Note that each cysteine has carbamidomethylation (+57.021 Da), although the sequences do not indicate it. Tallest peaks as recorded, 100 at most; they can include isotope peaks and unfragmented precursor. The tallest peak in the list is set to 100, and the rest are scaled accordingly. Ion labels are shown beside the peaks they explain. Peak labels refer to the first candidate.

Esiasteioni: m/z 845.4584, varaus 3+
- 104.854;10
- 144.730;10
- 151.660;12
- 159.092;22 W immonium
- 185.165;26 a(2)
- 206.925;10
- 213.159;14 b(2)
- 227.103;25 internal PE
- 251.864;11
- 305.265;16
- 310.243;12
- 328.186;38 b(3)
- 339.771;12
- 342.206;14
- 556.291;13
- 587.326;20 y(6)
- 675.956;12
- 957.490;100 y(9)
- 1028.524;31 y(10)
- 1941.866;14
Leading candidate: VLDLVDLPEIGQTLAPSWGGLNAR (60%)
Precursor neutral mass: 2533.353 Da

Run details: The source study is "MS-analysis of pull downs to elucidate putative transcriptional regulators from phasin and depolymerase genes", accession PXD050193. Sampled organism(s): Cupriavidus necator H16. The enzyme used for digestion was trypsin. What were the spectra measured on? Q Exactive HF. The peak lists were processed by MaxQuant, which moves fragments of known charge to their 1+ m/z.